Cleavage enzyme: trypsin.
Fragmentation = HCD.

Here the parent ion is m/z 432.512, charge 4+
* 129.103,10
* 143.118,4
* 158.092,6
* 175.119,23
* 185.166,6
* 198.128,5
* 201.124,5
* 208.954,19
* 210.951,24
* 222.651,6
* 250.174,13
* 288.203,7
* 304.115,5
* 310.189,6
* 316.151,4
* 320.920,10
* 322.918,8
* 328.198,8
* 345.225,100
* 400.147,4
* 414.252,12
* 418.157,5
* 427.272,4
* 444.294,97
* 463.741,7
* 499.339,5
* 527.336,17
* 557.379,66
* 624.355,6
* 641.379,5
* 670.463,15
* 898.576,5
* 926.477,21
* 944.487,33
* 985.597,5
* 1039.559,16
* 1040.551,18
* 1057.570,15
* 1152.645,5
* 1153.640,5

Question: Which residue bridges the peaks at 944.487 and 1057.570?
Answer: With a residue mass of 113.084, leucine or isoleucine (L/I) matches the gap of 113.083.

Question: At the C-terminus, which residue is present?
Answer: R, arginine.

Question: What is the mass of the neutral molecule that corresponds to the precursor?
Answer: The neutral mass is 1726.019 Da, from (m/z − 1.00728) × 4.

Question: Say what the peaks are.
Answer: y1 at 175.119, y2 at 288.203, y3 at 345.225, y4 at 444.294, y4²⁺ at 222.651, y5 at 557.379, y6 at 670.463, y8 at 898.576, b3 at 414.252, b4 at 527.336, b5 at 641.379, b8 at 944.487, b9 at 1057.570, y1-NH3 at 158.092, y3-NH3 at 328.198, y4-NH3 at 427.272, b5-NH3 at 624.355, b8-H2O at 926.477, b8-H2O²⁺ at 463.741, b9-H2O at 1039.559, b9-NH3 at 1040.551, b10-H2O at 1152.645, a4 at 499.339, TSD internal at 304.115, SDI internal at 316.151, NTSD internal at 418.157, b10-H2O isotope at 1153.640

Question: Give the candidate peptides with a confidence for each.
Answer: KVWINTSDIILVGLR
Confidence: confident, 99%
Close rivals: nothing close